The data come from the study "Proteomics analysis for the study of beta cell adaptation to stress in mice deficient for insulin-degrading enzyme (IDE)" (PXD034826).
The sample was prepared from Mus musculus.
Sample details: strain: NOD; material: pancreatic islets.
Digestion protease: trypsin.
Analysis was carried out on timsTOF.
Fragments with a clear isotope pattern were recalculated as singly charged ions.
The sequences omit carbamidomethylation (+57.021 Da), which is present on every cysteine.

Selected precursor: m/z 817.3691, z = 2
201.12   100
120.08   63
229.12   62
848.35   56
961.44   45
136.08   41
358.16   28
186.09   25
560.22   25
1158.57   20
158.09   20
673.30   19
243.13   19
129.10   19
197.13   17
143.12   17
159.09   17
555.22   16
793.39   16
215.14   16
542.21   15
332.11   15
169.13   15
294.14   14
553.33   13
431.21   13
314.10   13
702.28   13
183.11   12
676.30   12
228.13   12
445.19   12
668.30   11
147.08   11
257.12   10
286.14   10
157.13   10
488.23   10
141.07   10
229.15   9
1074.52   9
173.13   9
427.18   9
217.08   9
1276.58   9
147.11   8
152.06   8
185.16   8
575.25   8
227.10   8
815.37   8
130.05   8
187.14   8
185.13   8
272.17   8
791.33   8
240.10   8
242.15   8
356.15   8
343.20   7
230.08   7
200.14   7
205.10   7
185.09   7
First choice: DLESDIIGDTSGHFQ
Estimated probability: 99%
Modifications: none | Calculated monoisotopic mass: 1632.7267 Da | Cleavages seen: 13 of 14 | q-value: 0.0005 | Cleavage: one end was not made by the enzyme
Interpreted peaks:
imm F	120.08
y1-NH3	130.05
y1	147.08
a2	201.12
internal LE-CO	215.14
internal ES	217.08
b2	229.12
internal LE	243.13
internal IGD	286.14
y2	294.14
internal ESD-H2O	314.10
internal ESD	332.11
b3	358.16
b4-H2O	427.18
y3	431.21
b4	445.19
y4	488.23
b5-H2O	542.21
b5	560.22
y5	575.25
b6	673.30
y6	676.30
y7	791.33
y8	848.35
y9	961.44
y10	1074.52
y12	1276.58